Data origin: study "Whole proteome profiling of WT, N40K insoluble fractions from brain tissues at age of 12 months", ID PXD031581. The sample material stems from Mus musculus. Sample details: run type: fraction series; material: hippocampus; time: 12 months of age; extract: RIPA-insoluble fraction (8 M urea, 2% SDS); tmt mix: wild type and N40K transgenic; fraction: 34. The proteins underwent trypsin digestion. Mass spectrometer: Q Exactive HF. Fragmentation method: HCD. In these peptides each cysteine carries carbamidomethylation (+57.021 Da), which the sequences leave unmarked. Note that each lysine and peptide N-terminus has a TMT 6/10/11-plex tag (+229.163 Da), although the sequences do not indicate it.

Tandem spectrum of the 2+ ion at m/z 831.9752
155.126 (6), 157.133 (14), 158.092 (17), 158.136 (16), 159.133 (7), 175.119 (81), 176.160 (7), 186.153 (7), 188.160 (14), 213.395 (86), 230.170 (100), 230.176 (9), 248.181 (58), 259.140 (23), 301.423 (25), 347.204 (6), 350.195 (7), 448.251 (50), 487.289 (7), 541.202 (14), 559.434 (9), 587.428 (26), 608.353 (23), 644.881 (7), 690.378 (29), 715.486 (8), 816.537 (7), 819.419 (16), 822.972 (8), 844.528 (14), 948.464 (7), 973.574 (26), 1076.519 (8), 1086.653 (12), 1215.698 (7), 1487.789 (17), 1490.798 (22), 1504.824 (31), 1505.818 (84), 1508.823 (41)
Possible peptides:
1. KQEELETATR (prob. 99%)
PTMs: only the fixed ones; Intensity explained: 50%; Backbone bonds with an ion: 8 of 9; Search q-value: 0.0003; Source protein: Glycerol-3-phosphate dehydrogenase, mitochondrial (Gpd2, Q64521); Residues: 588-597; Protein's organism: Mus musculus; Measured neutral mass: 1661.936 Da; Residues whose order the peaks leave open: A8-T9
Peaks accounted for:
175.119,y1
347.204,y3
448.251,y4
690.378,y6
819.419,y7
948.464,y8
1076.519,y9
587.428,b1
715.486,b2
844.528,b3
973.574,b4
1086.653,b5
1215.698,b6
608.353,b6^2
158.092,y1-NH3
259.140,y2-NH3
559.434,a1
816.537,a3
822.972,precursor-H2O^2
230.170,whole tag